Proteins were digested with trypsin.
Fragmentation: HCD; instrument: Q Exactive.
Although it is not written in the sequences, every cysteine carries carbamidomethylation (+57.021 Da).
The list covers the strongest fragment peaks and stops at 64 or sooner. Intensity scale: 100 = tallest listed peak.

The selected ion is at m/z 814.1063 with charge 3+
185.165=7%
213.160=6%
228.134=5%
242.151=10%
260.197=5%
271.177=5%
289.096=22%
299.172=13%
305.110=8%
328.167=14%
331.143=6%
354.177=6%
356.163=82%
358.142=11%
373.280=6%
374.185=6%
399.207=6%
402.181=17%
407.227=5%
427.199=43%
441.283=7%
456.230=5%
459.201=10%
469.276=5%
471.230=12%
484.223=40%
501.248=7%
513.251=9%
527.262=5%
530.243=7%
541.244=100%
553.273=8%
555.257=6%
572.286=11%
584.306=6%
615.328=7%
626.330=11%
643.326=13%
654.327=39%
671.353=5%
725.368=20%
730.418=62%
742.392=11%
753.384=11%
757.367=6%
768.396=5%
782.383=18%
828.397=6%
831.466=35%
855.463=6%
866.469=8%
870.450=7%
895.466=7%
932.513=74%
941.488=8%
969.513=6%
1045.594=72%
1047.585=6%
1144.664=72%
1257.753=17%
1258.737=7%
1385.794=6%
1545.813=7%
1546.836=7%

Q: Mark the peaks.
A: b6 541.244 | b3 356.163 | y8 932.513 | y10 1144.664 | y9 1045.594 | y6 730.418 | b4 427.199 | b5 484.223 | b7 654.327 | y7 831.466 | internal CQ 289.096 | b8 725.368 | b9 782.383 | internal LCQ 402.181 | y11 1257.753 | a3 328.167 | internal LAGG 299.172 | internal PMEL 471.230 | internal PME 358.142 | a7 626.330 | internal QI 242.151 | internal GLCQ 459.201 | a6 513.251 | b10 895.466 | internal IV-CO 185.165 | internal CQIV 501.248 | y13 1545.813 | internal IV 213.160 | y3 373.280 | a4 399.207 | y12 1385.794 | internal GLC 331.143 | a5 456.230 | y2 260.197 | y7-H2O^2+ 407.227 | internal GGL 228.134

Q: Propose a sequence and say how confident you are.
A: {"[-17.0265]-QMLAGGLAGLCQIVITTPMELLK": "99%"}

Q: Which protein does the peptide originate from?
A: Mitochondrial glutamate carrier 2 (PSYICH_LOCUS8794, A0A9P0GGW2), residues 111 to 133.